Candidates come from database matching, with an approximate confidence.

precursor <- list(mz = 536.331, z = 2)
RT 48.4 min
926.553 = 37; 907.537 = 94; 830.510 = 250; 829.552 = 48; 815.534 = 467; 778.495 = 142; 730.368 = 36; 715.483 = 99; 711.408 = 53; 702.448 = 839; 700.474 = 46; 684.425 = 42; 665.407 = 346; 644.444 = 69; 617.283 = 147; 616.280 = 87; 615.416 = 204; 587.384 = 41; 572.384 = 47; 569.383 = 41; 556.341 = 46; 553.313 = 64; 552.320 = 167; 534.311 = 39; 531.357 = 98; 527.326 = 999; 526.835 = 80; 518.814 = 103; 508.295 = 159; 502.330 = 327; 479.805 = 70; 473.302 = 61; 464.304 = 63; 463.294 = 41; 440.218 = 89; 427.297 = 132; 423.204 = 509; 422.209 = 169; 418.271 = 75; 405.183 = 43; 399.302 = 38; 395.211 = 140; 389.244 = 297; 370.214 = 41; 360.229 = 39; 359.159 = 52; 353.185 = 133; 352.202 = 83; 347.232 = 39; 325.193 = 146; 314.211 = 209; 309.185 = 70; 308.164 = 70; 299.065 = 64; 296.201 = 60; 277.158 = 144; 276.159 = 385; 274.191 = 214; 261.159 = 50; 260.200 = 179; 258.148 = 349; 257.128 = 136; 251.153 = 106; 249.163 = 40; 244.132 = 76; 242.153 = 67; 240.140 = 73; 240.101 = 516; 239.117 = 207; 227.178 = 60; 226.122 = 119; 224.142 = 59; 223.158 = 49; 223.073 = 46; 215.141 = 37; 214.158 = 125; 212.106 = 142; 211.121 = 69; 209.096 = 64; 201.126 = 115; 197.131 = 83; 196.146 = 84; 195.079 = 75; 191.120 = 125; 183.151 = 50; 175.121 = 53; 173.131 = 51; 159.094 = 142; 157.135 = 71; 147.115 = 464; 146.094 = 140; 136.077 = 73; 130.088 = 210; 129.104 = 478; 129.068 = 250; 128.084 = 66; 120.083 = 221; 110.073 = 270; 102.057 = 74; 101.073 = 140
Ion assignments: 147.115 (y1); 276.159 (y2); 389.244 (y3); 502.330 (y4); 615.416 (y5); 702.448 (y6); 815.534 (y7); 257.128 (b2); 370.214 (b3); 129.104 (y1-H2O); 130.088 (y1-NH3); 258.148 (y2-H2O); 463.294 (y8-H2O(2+)); 239.117 (b2-H2O); 240.101 (b2-NH3); 352.202 (b3-H2O); 353.185 (b3-NH3); 440.218 (b4-NH3); 552.320 (b5-H2O); 665.407 (b6-H2O); 778.495 (b7-H2O); 907.537 (b8-H2O); 101.073 (a1); 527.326 (p-H2O(2+)); 173.131 (IS-CO internal); 201.126 (IS internal); 214.158 (QI-CO internal); 227.178 (LL internal); 242.153 (QI internal); 296.201 (ISL-H2O internal); 314.211 (ISL internal); 427.297 (ISLL internal); 102.057 (imm(E))
Suggested sequence: QQISLLIEK (confidence 0.99)
Mods: none
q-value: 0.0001
Precursor neutral mass: 1070.647 Da

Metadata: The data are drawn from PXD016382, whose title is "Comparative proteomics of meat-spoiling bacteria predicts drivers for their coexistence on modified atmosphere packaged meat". Enzymatic digestion was performed using trypsin. Fragmentation was carried out by HCD, with Q Exactive HF-X as the instrument.